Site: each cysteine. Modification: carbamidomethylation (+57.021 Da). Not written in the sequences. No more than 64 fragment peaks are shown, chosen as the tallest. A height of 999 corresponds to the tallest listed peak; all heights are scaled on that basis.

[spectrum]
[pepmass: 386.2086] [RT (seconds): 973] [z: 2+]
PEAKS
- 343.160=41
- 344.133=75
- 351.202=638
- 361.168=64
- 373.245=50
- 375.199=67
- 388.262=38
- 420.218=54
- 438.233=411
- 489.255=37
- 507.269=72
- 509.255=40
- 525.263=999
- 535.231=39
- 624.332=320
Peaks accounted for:
y3 351.202
y4-H2O 420.218
y4 438.233
y5 525.263
y6 624.332
Sequence: FVSSFGK
Match confidence: 99%
Modified residues: none; Elemental formula: C37H54N8O10; Intensity explained: 82%; Cleavages seen: 4 of 6; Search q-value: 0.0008; Measured neutral mass: 770.403 Da

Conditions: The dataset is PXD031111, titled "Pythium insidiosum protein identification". In terms of species, the sample is from Pythium sp. PV So7. Peptides were generated by digestion with trypsin. Measurements were performed with Bruker Daltonics micrOTOF series as the instrument.